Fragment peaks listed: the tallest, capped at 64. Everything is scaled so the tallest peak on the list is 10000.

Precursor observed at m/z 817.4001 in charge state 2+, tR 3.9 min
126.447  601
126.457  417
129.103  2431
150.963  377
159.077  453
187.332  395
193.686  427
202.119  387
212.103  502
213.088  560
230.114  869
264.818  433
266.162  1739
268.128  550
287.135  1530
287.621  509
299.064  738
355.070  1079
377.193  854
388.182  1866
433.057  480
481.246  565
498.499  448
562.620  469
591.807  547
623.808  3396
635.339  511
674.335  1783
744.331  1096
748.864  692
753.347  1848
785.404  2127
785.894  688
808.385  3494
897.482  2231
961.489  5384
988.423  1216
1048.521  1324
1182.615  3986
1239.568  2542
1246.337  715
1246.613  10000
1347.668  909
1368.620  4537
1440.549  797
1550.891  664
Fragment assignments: 961.489 [y9], 481.246 [y9++], 1048.521 [y10], 1246.613 [y12], 623.808 [y12++], 1347.668 [y13], 674.335 [y13++], 159.077 [b2], 287.135 [b3], 388.182 [b4], 129.103 [y1-H2O], 1182.615 [y12-CH4SO], 753.347 [b8-NH3], 785.404 [prec-CH4SO++], 202.119 [internal-QT-CO], 212.103 [internal-QT-H2O], 230.114 [internal-QT]
Call: SAQTPTSPGTAAM(ox)NRK (fairly high)
Monoisotopic mass: 1632.7890 Da
Precursor mass error: -2.0 ppm
Bonds covered: 5 of 15
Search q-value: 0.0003
Source protein: Histone deacetylase domain-containing protein (SMACR_07369, A0A8S8ZS87)
Residues: 1174-1189
Measured neutral mass: 1632.786 Da
Order taken from the database: S1-A2, P5-T6, P8-K16

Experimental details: Sample origin: Sordaria macrospora. The sample: strain: R19027 (wild type); genotype: wild type; genome: PRJNA391581; material: mycelium; time: 7 days; medium: BMM liquid medium; method: trypsin digestion, pH 8. The digest was prepared with trypsin.